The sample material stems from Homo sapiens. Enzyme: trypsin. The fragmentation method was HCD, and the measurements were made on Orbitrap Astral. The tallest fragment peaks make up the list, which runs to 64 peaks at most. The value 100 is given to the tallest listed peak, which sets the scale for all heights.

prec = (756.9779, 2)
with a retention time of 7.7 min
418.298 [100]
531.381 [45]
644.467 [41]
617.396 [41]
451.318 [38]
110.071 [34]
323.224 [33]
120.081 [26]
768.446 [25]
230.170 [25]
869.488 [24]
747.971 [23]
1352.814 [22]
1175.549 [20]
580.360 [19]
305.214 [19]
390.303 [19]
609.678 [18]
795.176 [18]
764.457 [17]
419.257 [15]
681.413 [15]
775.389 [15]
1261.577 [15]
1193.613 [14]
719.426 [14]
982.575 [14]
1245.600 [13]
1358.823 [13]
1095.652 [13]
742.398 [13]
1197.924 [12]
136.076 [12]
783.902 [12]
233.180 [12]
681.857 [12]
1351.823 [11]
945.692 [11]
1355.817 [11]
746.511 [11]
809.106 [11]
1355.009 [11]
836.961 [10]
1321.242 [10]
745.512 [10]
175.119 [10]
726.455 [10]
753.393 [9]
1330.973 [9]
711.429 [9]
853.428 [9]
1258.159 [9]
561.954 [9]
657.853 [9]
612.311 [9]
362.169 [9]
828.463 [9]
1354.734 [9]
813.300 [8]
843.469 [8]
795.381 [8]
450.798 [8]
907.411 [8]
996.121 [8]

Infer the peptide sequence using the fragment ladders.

The precursor appears at m/z 756.9779 with charge 2+; its neutral mass is 1511.941 Da.

Take water plus a proton (19.018) as the start and read the y series from the C-terminus:
y1 451.318: +432.300 = K(+304.21)
y2 580.360: +129.042 = E
y3 681.413: +101.053 = T
y4 768.446: +87.033 = S
y5 869.488: +101.042 = T
y6 982.575: +113.087 = L/I
y7 1095.652: +113.077 = L/I
What remains between the final y ion and the whole peptide (MH+)? 417.30 = L/I with the terminal +304.21

Here is the b series, read from the N-terminus and starting from a proton (1.007):
b1 418.298: +417.291 = L/I with the terminal +304.21
b2 531.381: +113.083 = L/I
b3 644.467: +113.086 = L/I
b4 745.512: +101.045 = T

The peptide in the match is [TMTpro]-LLLTSTEK[TMTpro], at 1511.942 Da by calculation. These steps cannot tell L from I.

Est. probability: 0.99
Labelled peaks:
451.318 y1
580.360 y2
681.413 y3
768.446 y4
869.488 y5
982.575 y6
1095.652 y7
418.298 b1
531.381 b2
644.467 b3
745.512 b4
390.303 a1
747.971 precursor-H2O^2
305.214 intact tag